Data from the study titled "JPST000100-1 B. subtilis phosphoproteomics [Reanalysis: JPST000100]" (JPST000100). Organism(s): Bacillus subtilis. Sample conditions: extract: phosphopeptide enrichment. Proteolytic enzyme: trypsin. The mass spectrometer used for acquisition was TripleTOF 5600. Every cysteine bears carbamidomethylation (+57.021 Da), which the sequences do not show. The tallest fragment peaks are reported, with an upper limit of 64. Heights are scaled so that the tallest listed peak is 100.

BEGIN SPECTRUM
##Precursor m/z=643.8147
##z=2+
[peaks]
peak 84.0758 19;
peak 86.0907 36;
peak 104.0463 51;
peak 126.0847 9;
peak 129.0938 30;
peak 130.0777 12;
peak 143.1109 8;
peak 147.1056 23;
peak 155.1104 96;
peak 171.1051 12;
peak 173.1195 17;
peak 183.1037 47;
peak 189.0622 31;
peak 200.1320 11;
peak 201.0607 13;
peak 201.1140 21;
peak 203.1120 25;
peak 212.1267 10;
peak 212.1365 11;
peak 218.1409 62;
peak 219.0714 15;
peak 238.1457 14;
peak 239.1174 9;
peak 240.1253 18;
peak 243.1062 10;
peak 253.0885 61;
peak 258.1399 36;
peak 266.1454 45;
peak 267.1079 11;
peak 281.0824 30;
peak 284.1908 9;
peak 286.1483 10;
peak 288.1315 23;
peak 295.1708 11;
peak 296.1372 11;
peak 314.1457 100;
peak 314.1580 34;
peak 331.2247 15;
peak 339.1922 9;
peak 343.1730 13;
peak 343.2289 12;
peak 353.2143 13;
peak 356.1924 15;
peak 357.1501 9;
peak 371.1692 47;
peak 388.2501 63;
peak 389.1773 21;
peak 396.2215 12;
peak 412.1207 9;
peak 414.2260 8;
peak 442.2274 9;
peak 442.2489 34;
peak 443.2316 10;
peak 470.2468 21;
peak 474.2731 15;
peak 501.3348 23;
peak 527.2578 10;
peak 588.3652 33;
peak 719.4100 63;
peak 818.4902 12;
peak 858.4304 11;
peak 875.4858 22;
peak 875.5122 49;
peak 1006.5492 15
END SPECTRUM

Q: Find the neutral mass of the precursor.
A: With 1.00728 as the proton mass, (m/z − 1.00728) × 2 = 1285.615 Da.

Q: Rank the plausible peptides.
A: {"S(+79.97)IMGVMSLGIAK": "high"}

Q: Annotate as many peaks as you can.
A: 314.1580 is b(3)-H3PO4, 371.1692 is b(4)-H3PO4, 388.2501 is y(4), 470.2468 is b(5)-H3PO4, 501.3348 is y(5), 588.3652 is y(6), 719.4100 is y(7), 818.4902 is y(8), 858.4304 is b(9)-H3PO4, 875.5122 is y(9), 1006.5492 is y(10)

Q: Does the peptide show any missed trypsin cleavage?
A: None present.

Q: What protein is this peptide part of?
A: Phosphocarrier protein HPr (ptsH, P08877), residues 46 to 57.

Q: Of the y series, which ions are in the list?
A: y4, y5, y6, y7, y8, y9 and y10.